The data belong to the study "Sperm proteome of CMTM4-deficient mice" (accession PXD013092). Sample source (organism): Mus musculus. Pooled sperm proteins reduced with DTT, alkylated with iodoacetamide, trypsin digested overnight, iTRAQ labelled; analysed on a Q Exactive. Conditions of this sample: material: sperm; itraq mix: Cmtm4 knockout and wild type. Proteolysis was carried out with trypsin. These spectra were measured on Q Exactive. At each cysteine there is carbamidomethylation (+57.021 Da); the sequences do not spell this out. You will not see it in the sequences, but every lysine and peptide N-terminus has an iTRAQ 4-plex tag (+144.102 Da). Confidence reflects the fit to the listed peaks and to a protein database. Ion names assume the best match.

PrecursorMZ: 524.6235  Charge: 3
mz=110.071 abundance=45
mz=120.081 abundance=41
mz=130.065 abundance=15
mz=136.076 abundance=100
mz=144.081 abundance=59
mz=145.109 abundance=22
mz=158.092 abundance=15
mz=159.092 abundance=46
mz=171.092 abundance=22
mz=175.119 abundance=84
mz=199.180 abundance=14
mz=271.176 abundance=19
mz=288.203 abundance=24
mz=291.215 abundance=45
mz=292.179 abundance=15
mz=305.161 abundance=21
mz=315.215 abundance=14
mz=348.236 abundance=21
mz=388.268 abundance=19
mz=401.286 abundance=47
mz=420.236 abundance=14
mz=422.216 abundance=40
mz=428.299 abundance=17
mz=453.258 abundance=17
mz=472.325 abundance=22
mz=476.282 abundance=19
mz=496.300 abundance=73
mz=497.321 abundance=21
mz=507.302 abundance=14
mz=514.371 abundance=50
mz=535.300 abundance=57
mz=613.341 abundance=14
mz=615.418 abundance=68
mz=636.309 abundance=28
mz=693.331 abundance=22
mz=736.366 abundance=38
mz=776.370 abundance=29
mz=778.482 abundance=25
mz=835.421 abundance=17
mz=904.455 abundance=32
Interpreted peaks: 136.076 Imm-Y | 175.119 y1+ | 615.418 y5+ | 514.371 y4+ | 401.286 y3+ | 120.081 Imm-F | 776.370 b6-H2O+ | 636.309 b4+ | 778.482 y6+ | 288.203 y2+ | 145.109 tag ion | 693.331 b5+ | 271.176 y2-NH3+ | 158.092 y1-NH3+ | 292.179 b1+ | 420.236 b2+
Matches:
1. FQTDGTYTLIIR (99%)
Mods: only the fixed ones | Formula: C69[13C]3H114N17[15N]O21 | Backbone bonds with an ion: 10 of 11 | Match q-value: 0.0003 | From protein: 26S proteasome non-ATPase regulatory subunit 3 (Psmd3, P14685) | Residues: 382-393 | Protein's organism: Mus musculus | Precursor neutral mass: 1570.849 Da | Residues the ladder does not order: T3-D4